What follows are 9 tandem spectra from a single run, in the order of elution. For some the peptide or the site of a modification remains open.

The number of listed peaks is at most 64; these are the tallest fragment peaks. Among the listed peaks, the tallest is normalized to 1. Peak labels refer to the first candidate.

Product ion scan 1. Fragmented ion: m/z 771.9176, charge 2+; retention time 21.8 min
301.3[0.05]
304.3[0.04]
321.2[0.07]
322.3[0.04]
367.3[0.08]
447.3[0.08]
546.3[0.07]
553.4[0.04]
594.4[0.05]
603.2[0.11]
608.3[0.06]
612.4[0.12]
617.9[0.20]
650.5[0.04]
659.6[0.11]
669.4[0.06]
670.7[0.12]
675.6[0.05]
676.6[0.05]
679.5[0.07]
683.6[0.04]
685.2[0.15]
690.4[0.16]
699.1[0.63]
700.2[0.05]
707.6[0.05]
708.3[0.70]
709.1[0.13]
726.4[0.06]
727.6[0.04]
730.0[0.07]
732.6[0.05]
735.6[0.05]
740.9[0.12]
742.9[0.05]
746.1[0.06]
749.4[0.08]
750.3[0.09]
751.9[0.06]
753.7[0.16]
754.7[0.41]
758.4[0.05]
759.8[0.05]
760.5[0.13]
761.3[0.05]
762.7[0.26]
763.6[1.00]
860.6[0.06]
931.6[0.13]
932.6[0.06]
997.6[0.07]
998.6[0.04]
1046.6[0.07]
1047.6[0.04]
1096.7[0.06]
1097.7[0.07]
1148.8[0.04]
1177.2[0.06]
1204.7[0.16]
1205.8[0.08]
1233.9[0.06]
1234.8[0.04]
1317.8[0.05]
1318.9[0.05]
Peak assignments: 321.2: b3-H2O; 447.3: y3; 546.3: y4; 594.4: b6-H2O; 603.2: y10++; 612.4: b6; 659.6: y11++; 675.6: y5; 683.6: b7; 699.1: b12++ or y12-H2O++; 708.3: y12++; 762.7: prec-H2O++; 860.6: y6; 931.6: y7; 932.6: y7 isotope; 997.6: b9; 998.6: b9 isotope; 1046.6: y8; 1047.6: y8 isotope; 1096.7: b10; 1204.7: y10; 1233.9: b11; 1234.8: b11 isotope; 1317.8: y11
Best match: KPISADAK(cam)EVHYK
ID confidence: possible, 45%
Other possibilities: KPISADAKE(cam)VHYK (unlikely, 30%); anything else (unlikely, 25%)
Observed mass: 1541.821 Da

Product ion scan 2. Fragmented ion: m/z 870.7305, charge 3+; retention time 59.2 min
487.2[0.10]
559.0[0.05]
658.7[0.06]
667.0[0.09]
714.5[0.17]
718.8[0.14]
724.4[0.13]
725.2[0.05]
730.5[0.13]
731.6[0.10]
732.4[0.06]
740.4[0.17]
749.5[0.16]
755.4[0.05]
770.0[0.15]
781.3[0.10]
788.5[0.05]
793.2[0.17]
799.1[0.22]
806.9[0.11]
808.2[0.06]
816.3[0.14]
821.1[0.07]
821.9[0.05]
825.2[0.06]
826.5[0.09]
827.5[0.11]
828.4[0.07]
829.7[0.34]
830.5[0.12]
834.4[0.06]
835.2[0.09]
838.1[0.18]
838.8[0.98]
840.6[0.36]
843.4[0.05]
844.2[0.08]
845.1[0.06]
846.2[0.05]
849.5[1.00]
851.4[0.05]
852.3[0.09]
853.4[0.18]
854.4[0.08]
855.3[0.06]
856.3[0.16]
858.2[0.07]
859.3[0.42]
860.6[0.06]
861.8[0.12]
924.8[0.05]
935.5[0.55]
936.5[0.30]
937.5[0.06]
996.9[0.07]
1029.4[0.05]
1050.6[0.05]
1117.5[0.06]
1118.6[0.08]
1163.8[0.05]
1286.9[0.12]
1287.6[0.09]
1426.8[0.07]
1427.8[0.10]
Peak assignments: 667.0: b12++; 724.4: y6 or b13++; 781.3: b14++; 838.8: b15++; 844.2: b7-H2O; 845.1: b7-H2O isotope; 935.5: y8; 936.5: y8 isotope; 1050.6: y9
Best match: TDLNHENLKGGDDLDPNYVLSSR with a calcium ion in place of two protons (+37.947 Da) (unlocalised)
ID confidence: possible, 40%
Other possibilities: anything else (possible, 60%)
Observed mass: 2609.170 Da

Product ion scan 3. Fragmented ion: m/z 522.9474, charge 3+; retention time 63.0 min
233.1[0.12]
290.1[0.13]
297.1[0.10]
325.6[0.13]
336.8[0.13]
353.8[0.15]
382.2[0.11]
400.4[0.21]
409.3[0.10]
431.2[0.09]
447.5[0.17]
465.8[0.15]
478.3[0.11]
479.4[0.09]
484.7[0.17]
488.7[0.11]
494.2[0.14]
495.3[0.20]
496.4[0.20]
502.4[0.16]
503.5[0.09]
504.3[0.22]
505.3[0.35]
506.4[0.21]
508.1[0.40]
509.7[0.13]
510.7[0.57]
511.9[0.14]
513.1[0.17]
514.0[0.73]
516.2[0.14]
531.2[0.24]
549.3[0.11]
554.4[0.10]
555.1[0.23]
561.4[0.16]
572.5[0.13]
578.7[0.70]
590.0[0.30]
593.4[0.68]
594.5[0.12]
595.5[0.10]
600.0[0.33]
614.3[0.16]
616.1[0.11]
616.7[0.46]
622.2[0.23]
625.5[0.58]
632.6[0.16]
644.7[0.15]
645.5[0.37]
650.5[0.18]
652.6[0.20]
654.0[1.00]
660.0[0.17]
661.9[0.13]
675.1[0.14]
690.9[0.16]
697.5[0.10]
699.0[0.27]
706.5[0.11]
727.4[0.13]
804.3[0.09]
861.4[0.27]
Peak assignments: 233.1: a2; 353.8: y6++; 431.2: b7++; 496.4: y4; 554.4: y9++; 590.0: y10++; 593.4: y5; 594.5: y5 isotope; 614.3: b5-H2O; 654.0: y11++; 706.5: y6; 727.4: y12++; 861.4: b7
Best match: LFQAD(cam)NDLPVHLK
ID confidence: possible, 45%
Other possibilities: (cam)-LFQADNDLPVHLK (unlikely, 15%); LFQADND(cam)LPVHLK (unlikely, 10%); anything else (unlikely, 30%)
Observed mass: 1565.820 Da

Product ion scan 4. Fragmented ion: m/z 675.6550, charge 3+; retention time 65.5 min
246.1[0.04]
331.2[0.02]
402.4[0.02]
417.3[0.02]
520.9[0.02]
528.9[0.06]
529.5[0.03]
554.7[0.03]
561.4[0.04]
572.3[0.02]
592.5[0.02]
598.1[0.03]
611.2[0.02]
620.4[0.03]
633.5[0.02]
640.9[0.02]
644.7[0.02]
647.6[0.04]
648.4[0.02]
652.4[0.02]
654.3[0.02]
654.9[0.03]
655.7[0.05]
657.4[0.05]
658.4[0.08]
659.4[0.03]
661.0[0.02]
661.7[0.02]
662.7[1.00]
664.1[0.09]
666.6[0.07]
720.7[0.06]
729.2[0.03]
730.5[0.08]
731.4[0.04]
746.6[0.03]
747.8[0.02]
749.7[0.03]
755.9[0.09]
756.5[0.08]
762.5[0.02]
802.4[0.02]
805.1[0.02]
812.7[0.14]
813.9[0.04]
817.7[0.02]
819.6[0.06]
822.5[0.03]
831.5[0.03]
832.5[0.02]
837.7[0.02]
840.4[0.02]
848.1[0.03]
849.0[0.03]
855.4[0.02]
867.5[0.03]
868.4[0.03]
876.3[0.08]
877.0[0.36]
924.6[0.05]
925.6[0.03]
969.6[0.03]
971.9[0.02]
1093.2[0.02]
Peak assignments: none made
Best match: unassigned
Observed mass: 2023.943 Da

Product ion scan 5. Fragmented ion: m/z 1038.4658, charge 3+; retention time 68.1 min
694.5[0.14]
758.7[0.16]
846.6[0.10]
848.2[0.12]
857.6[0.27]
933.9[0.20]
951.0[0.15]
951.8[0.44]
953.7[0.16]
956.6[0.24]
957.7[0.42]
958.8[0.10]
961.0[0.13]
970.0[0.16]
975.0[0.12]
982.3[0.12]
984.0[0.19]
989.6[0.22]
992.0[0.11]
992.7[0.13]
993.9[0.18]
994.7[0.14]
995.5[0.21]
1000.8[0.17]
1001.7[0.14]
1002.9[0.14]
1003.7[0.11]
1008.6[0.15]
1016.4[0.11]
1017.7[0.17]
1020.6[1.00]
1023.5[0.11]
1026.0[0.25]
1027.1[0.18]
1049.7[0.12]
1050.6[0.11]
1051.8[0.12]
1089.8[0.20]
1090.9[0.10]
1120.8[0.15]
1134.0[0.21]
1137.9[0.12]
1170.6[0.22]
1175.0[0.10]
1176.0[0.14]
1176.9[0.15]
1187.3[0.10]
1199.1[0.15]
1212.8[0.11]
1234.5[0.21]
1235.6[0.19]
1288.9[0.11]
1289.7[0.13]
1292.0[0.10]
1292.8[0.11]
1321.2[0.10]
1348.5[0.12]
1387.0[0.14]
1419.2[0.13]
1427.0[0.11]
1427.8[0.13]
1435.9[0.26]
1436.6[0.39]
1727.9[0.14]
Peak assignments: 857.6: y16++; 951.8: y18++; 1051.8: y20++; 1187.3: y23++; 1199.1: b24++; 1289.7: y12; 1727.9: b17
Best match: S(ph)NSVDTGPSSSLSTPTEPLSPTSSLGEERN
ID confidence: unlikely, 20%
Other possibilities: SNS(ph)VDTGPSSSLSTPTEPLSPTSSLGEERN (unlikely, 10%); SNSVDT(ph)GPSSSLSTPTEPLSPTSSLGEERN (unlikely, 5%); anything else (likely, 65%)
Observed mass: 3112.376 Da

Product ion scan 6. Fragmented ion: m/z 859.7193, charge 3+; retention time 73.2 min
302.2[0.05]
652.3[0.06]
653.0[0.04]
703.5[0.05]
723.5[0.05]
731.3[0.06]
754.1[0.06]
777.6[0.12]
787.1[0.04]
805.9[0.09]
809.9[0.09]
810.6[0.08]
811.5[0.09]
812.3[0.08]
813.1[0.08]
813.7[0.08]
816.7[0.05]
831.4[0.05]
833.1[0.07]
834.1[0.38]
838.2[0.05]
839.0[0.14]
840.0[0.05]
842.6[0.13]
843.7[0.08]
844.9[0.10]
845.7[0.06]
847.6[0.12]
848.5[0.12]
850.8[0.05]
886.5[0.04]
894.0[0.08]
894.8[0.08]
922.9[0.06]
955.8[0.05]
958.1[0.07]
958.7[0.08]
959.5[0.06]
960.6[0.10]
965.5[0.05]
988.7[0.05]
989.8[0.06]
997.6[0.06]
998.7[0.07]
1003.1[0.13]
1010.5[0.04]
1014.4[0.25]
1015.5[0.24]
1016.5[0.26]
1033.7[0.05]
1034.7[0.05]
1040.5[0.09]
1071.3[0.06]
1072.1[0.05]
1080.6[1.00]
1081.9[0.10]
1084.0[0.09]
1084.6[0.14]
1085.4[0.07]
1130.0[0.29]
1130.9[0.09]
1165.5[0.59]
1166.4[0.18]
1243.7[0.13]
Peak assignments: none made
Best match: not identified
Observed mass: 2576.136 Da

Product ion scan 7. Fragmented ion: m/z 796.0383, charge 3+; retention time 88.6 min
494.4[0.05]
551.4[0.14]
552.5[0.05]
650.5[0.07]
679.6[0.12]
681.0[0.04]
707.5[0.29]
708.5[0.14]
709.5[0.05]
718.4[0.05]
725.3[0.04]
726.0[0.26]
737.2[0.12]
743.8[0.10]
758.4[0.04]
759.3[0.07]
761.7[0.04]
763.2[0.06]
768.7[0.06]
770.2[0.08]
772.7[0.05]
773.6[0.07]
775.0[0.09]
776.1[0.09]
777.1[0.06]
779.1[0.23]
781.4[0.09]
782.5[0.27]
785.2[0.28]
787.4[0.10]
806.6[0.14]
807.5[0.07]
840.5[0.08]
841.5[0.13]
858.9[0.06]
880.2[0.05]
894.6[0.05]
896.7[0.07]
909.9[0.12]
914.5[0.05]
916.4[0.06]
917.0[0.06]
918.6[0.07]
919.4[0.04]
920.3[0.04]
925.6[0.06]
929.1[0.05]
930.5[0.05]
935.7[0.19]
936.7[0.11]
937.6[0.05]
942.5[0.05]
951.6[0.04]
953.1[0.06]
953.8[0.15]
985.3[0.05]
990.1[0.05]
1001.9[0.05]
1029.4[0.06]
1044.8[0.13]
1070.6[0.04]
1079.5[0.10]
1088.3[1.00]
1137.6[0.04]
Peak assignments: 494.4: y4; 551.4: y5; 552.5: y5 isotope; 650.5: y6; 679.6: y12++; 707.5: y7; 708.5: y7 isotope; 737.2: y13++; 806.6: y8; 807.5: y8 isotope; 840.5: b14++; 914.5: b8; 935.7: y9; 936.7: y9 isotope; 1029.4: b9
Best match: LVSSENFDDYMKEVGVGFATR + a sodium ion in place of a proton (+21.982 Da) (site open)
ID confidence: possible, 40%
Other possibilities: anything else (possible, 60%)
Observed mass: 2385.093 Da

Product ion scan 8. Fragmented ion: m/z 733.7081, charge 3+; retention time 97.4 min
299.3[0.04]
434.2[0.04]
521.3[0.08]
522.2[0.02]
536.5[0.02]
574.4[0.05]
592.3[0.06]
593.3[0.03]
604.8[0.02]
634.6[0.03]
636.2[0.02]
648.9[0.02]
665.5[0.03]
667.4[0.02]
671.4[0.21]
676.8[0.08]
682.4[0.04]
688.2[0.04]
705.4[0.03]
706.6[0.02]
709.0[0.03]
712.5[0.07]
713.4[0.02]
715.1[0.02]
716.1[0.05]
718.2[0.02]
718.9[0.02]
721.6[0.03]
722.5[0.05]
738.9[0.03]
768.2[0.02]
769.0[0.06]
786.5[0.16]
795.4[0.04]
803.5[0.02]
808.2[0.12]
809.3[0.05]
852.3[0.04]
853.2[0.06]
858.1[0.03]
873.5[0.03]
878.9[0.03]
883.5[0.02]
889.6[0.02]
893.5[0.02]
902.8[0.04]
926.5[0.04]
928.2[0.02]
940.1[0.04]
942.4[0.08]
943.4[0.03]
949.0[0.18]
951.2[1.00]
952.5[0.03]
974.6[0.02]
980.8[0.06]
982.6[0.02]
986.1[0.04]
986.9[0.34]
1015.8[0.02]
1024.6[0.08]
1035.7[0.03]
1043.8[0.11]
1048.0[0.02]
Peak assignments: 299.3: b3; 636.2: y5; 671.4: b13++; 682.4: y12++; 705.4: b7-H2O; 738.9: y13++; 786.5: y14-H2O++; 795.4: y14++; 949.0: b18++; 951.2: y17++; 982.6: b9-NH3; 986.9: y9; 1043.8: y19++
Best match: IGQPTLLLYVDAGAETMTQR and a sodium ion in place of a proton (+21.982 Da), position not fixed by the fragments
ID confidence: probable, 90%
Observed mass: 2198.102 Da

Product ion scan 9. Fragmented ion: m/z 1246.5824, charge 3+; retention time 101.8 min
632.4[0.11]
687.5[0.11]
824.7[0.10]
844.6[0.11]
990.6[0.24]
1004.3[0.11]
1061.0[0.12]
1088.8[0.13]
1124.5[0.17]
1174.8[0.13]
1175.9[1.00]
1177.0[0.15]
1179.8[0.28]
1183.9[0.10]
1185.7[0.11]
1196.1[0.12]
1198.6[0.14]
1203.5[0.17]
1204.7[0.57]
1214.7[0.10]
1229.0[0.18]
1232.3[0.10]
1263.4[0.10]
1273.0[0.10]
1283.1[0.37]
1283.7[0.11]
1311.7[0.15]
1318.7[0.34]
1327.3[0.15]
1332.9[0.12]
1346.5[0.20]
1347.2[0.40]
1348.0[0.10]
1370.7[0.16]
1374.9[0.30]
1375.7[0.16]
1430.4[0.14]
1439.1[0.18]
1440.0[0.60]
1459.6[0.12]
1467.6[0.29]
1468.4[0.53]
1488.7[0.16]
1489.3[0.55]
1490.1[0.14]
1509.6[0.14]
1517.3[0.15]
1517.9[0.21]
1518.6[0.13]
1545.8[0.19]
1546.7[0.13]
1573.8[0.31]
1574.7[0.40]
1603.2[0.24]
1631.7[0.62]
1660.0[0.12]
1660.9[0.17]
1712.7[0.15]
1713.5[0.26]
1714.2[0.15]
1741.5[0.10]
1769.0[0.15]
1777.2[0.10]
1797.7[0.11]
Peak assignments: 990.6: b9; 1004.3: b18++; 1175.9: y20++; 1196.1: b22-H2O++; 1204.7: b22++; 1214.7: y10; 1232.3: y21++; 1283.1: y22++; 1311.7: y11-H2O; 1327.3: b24-H2O++; 1370.7: b13-H2O; 1374.9: y24++; 1430.4: y25-H2O++; 1439.1: y25++; 1488.7: y26++; 1573.8: y28++; 1660.0: y29++; 1741.5: y30++
Best match: AGQYD(cam)GLVELATIC(cam)ALC(cam)NDSSLDFNETKGVYEK
ID confidence: unlikely, 15%
Other possibilities: (cam)-AGQYDGLVELATIC(cam)ALC(cam)NDSSLDFNETKGVYEK (unlikely, 5%); AGQYDGLVE(cam)LATIC(cam)ALC(cam)NDSSLDFNETKGVYEK (unlikely, 5%); anything else (likely, 75%)
Observed mass: 3736.725 Da

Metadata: The analysed material came from Mus musculus. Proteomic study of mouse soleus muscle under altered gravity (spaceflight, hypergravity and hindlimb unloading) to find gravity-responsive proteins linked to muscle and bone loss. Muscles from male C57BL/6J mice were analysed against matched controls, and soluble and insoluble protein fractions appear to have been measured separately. Sample conditions: strain: C57BL/6J; material: soleus muscle; treatment: hypergravity. Digestion protease: trypsin. Note that the instrument was LTQ Orbitrap Elite. Fragments were measured at unit resolution, so match them within 0.5 m/z.